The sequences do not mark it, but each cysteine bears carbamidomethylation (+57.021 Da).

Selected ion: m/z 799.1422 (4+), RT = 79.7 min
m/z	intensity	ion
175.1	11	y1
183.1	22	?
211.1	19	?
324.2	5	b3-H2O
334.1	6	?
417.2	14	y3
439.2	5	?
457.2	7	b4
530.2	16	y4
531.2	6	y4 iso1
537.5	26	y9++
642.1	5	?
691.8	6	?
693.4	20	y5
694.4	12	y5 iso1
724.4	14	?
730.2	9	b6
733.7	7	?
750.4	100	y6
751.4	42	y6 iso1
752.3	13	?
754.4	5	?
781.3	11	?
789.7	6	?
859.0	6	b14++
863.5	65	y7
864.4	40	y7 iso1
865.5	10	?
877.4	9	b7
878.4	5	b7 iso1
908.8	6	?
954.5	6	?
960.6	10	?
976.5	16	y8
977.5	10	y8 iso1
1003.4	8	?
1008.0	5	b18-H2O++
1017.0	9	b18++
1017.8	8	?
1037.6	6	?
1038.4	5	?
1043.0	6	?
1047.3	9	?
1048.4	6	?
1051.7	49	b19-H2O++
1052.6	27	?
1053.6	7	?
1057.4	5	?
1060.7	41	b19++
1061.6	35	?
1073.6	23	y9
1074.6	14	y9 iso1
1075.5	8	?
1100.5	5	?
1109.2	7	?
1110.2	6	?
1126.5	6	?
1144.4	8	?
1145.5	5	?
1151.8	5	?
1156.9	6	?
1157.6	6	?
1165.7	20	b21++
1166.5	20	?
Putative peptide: VNKDCIFVAWDRPDSDGGSPIIGYLIER as its M+1 isotope, possible, 45%; or VN(deam)KDCIFVAWDRPDSDGGSPIIGYLIER, unlikely, 5%
Observed mass: 3192.540 Da (M+1 peak)

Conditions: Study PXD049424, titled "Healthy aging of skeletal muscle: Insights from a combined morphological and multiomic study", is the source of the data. The analysed material came from Homo sapiens. Sample conditions: material: skeletal muscle biopsy; clinical group: healthy (no neuromuscular disorder); extract: whole tissue protein lysate, tryptic digest. The digesting enzyme was trypsin. MS2 spectra: HCD, acquired on Orbitrap Fusion Lumos. Fragment tolerance: 0.5 m/z.